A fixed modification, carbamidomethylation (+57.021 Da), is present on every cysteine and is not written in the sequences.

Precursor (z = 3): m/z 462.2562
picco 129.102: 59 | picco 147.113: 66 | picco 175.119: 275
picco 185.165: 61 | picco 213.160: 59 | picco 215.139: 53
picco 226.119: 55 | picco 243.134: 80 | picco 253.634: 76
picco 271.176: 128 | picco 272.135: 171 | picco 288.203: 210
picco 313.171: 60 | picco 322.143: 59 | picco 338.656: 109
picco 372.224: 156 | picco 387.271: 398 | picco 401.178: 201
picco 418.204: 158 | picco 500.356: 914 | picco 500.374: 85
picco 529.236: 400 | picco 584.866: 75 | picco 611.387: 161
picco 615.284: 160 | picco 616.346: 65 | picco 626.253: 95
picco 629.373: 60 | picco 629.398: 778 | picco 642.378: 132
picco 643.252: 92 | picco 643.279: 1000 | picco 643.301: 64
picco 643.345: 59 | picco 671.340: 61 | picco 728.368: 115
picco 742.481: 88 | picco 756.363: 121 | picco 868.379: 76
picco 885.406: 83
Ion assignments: 175.119 -> y1; 185.165 -> internal LV-CO; 213.160 -> internal LV; 215.139 -> internal LE-CO; 243.134 -> internal LE; 271.176 -> y2-NH3; 272.135 -> b2; 288.203 -> y2; 322.143 -> b5²⁺; 387.271 -> y3; 401.178 -> b3; 500.356 -> y4; 529.236 -> b4; 611.387 -> y5-H2O; 615.284 -> a5; 626.253 -> b5-NH3; 629.398 -> y5; 643.279 -> b5; 728.368 -> a6; 742.481 -> y6; 756.363 -> b6; 868.379 -> b7-NH3; 885.406 -> b7
Best hit: RDEQNLELVLR [99%]
Modified residues: none
Elemental formula: C58H101N19O20
Theoretical neutral mass: 1383.7470 Da
Intensity explained: 80%
Backbone bonds with an ion: 9 of 10
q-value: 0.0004
Precursor neutral mass: 1383.747 Da
Stretches of unproven order: R1-D2

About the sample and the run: Sample source (organism): Escherichia coli. The sample: run type: fraction series; strain: K12; material: affinity pull-down eluate from cell lysate; genotype: SPA-tagged nusG; treatment: anti-FLAG pull-down, bait NusG; extract: sulfo-SDA crosslinked tryptic peptides, peptide size exclusion fraction; fraction: SEC fraction 10. Enzymatic digestion was performed using trypsin. MS instrument: Orbitrap Fusion Lumos.